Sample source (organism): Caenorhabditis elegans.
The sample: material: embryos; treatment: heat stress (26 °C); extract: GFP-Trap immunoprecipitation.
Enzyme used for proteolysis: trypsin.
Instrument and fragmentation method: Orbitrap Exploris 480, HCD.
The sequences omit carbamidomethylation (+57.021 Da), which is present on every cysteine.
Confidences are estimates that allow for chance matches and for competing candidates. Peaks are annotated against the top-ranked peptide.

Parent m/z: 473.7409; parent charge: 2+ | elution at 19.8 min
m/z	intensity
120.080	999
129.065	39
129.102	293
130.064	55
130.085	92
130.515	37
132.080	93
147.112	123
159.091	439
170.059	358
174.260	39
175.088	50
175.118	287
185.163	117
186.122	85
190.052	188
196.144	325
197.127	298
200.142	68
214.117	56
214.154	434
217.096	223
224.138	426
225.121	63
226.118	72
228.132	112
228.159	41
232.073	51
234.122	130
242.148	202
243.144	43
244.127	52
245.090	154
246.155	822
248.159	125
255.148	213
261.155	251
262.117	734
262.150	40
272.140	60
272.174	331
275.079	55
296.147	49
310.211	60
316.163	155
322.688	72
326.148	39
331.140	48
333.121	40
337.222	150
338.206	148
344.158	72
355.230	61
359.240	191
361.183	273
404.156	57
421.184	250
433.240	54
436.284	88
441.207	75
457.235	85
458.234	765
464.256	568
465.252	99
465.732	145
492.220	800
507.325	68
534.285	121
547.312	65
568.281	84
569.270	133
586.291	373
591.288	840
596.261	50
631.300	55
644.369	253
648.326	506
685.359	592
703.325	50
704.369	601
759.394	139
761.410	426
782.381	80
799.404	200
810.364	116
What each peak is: 175.12 is y1 | 246.16 is y2 | 458.23 is y4 | 685.36 is y6 | 799.40 is y7 | 262.12 is b2 | 361.18 is b3 | 586.29 is b5 | 441.21 is y4-NH3 | 782.38 is y7-NH3 | 245.09 is b2-NH3 | 344.16 is b3-NH3 | 568.28 is b5-H2O | 569.27 is b5-NH3 | 234.12 is a2 | 120.08 is F immonium
Putative peptide: FNVQPDAR
Match confidence: 0.99
PTMs: none
Elemental formula: C41H63N13O13
Precursor error: +0.4 ppm
Explained intensity: 32%
Backbone bonds with an ion: 7 of 7